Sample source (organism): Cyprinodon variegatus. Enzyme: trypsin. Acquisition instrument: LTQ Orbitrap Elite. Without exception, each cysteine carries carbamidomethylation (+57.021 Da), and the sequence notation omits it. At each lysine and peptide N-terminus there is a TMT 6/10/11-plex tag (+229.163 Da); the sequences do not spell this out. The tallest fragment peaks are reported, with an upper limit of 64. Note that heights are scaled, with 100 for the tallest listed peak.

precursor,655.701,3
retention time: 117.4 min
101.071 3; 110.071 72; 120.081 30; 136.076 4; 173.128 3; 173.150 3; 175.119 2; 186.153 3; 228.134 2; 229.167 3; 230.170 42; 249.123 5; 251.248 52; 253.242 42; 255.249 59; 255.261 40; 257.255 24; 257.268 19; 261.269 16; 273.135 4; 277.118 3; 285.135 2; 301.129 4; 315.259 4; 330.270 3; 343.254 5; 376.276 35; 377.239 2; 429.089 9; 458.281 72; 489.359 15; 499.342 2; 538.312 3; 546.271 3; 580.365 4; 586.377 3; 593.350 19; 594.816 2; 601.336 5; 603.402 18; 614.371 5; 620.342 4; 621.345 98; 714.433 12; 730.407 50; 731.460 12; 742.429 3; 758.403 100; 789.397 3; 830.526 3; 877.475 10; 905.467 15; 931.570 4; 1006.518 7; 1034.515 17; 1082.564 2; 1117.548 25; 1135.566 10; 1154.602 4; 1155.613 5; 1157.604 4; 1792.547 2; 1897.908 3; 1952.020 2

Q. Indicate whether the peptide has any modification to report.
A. The answer is no.

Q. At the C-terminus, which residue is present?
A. Lysine, K.

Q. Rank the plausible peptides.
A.
#1 LDYHFETVQNLK, very strong, 99%

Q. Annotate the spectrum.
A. y1 +K at 376.276; y2 +L at 489.359; y3 +N at 603.402; y4 +Q at 731.460; y5 +V at 830.526; y6 +T at 931.570; b1 +L at 343.254; b2 +D at 458.281; b3 +Y at 621.345; b4 +H at 758.403; b5 +F at 905.467; b6 +E at 1034.515; b7 +T at 1135.566; y3-NH3 at 586.377; y4-NH3 at 714.433; b7-H2O at 1117.548; a1 at 315.259; a3 at 593.350; a4 at 730.407; a5 at 877.475; a6 at 1006.518; int. VQ at 228.134; int. FE-CO at 249.123; int. YH-CO at 273.135; int. FE at 277.118; int. HF at 285.135; int. YH at 301.129; imm. Q at 101.071; imm. H at 110.071; imm. F at 120.081; imm. Y at 136.076; intact tag at 230.170